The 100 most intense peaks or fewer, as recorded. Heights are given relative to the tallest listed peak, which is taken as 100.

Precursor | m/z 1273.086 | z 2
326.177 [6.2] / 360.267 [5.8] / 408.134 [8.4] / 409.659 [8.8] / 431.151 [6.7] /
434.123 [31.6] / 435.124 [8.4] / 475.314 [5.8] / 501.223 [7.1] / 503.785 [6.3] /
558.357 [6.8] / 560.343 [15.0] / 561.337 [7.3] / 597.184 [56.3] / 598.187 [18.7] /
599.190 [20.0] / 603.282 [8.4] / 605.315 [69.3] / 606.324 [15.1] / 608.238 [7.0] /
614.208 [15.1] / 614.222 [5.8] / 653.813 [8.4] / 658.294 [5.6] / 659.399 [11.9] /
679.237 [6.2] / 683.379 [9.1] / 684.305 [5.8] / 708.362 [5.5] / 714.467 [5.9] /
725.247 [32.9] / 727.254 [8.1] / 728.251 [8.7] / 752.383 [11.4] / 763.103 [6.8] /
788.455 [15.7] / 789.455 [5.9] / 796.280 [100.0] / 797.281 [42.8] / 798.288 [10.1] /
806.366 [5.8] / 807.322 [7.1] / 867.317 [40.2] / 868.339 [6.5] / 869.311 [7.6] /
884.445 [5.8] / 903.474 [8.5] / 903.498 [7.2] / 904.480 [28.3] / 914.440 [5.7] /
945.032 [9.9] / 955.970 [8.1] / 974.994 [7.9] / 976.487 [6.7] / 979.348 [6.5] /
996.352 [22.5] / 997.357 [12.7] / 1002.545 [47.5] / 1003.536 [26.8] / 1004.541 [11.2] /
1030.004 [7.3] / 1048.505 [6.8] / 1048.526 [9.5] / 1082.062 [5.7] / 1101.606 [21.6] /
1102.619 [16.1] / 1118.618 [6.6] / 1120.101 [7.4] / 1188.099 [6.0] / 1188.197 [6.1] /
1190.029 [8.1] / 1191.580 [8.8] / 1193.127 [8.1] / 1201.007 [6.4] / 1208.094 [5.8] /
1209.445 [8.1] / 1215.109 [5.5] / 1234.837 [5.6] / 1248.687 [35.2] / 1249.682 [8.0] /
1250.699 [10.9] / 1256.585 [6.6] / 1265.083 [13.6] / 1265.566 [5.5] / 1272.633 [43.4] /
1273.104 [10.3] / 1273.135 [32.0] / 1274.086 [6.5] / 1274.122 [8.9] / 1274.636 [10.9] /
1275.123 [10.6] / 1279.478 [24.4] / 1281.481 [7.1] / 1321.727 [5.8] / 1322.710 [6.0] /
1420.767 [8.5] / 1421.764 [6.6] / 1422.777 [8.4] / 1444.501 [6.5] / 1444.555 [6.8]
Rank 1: (ac)-M(ox)EDYQAAEETAFVVDEVSNIVK, confident
Modifications: acetylation on the N-terminus and oxidation on M1 | Elemental formula: C110H169N25O42S | Bonds covered: 14 of 21 | Source protein: Dynein light chain Tctex-type 1 (DYNLT1, P63172) | Organism: Homo sapiens
Peak identities: b3 (434.123); b3 13C (435.124); y5 (560.343); b4 (597.184); b4 13C (598.187); y6 (659.399); b5 (725.247); y7 (788.455); y7 13C (789.455); b6 (796.280); b6 13C (797.281); b6 13C2 (798.288); b7 (867.317); y8 (903.474); y18++ (974.994); b8-NH3 (979.348); b8 (996.352); b8 13C (997.357); y9 (1002.545); y10 (1101.606); y10 13C (1102.619); y11 (1248.687); y11 13C (1249.682); b11-H2O (1279.478); y13 (1420.767); y13 13C (1421.764); y13 13C2 (1422.777); b12 (1444.555)

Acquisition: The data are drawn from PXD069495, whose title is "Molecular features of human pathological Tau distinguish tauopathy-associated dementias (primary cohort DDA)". Species sampled: Homo sapiens. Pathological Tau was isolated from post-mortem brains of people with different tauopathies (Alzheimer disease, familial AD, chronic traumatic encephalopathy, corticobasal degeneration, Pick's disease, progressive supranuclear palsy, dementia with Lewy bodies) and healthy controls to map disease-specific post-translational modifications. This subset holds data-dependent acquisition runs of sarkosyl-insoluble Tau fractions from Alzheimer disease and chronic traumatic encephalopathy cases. Protein cleavage by trypsin. Measured on timsTOF Pro.